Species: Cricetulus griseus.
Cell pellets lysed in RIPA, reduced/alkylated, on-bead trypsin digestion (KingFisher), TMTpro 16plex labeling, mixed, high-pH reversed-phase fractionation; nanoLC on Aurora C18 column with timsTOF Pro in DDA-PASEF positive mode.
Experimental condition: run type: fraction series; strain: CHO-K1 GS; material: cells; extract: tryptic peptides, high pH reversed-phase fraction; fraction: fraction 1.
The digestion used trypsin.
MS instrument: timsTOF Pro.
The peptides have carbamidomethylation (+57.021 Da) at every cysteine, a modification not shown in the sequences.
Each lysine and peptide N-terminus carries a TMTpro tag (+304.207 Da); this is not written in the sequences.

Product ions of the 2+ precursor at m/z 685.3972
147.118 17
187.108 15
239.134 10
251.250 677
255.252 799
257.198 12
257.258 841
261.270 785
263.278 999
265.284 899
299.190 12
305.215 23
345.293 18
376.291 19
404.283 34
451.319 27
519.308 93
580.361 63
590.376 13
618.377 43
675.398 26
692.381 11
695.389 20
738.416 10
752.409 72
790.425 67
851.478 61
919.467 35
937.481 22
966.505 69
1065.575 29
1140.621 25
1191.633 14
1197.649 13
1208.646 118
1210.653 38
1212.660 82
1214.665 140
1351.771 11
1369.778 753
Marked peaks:
451.319	y1
580.361	y2
695.389	y3
752.409	y4
851.478	y5
966.505	y6
404.283	b1
519.308	b2
618.377	b3
675.398	b4
790.425	b5
919.467	b6
376.291	a1
590.376	a3
1369.778	prec
305.215	whole tag
Possible identities: {"VDVGDEK": 0.90}
Modified residues: only the fixed ones
Monoisotopic mass: 1368.7746 Da
Mass error: +3.8 ppm
Share of listed intensity explained: 20%
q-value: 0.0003